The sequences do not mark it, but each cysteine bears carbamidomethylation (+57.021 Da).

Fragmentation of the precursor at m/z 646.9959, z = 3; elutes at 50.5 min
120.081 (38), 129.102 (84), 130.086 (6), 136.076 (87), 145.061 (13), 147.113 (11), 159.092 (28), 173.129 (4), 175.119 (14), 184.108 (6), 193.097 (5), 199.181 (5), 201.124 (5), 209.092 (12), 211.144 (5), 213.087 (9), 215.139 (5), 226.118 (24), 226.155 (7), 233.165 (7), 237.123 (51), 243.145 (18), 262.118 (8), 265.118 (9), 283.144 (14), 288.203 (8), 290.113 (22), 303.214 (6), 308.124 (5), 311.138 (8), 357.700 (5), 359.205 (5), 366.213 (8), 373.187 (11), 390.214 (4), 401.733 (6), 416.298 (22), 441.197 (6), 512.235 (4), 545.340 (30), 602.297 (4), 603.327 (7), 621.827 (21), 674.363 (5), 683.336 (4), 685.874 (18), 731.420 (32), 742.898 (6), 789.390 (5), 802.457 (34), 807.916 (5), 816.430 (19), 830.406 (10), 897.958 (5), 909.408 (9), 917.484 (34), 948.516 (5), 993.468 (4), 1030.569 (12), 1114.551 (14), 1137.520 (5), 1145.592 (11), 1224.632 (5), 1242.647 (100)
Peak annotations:
147.113,y1 +K
303.214,y2 +R
416.298,y3 +L
545.340,y4 +E
731.420,y5 +W
366.213,y5^2+
802.457,y6 +A
401.733,y6^2+
917.484,y7 +D
1030.569,y8 +I
1145.592,y9 +D
1242.647,y10 +P
621.827,y10^2+
685.874,y11^2+ +K
742.898,y12^2+ +N
816.430,y13^2+ +F
897.958,y14^2+ +Y
145.061,b1 +[Carbamyl]-T
308.124,b2 +Y
909.408,b7
1137.520,b9 +ID
129.102,y1-H2O
130.086,y1-NH3
357.700,y5-NH3^2+
1224.632,y10-H2O
807.916,y13-NH3^2+
290.113,b2-H2O
213.087,int PD
226.155,int KP
243.145,int NK
262.118,int FN
283.144,int YF-CO
311.138,int YF
390.214,int FNK
441.197,int PDID
512.235,int PDIDA
120.081,immonium F
136.076,immonium Y
159.092,immonium W
Putative peptide: [Carbamyl]-TYFNKPDIDAWELRK - 0.99
Modifications: carbamylation on the N-terminus
Chemical formula: C89H131N23O26
Error: +1.2 ppm
Explained intensity: 76%
Bonds covered: 14 of 14
Source protein: Cytochrome c oxidase subunit 5A, mitochondrial (COX5A, P20674)
Location: 58-72
Protein's organism: Homo sapiens

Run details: Source species: Homo sapiens. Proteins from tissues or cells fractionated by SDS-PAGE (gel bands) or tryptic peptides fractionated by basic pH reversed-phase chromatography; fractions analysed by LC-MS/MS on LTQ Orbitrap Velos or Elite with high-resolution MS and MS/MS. Fragmentation used: HCD.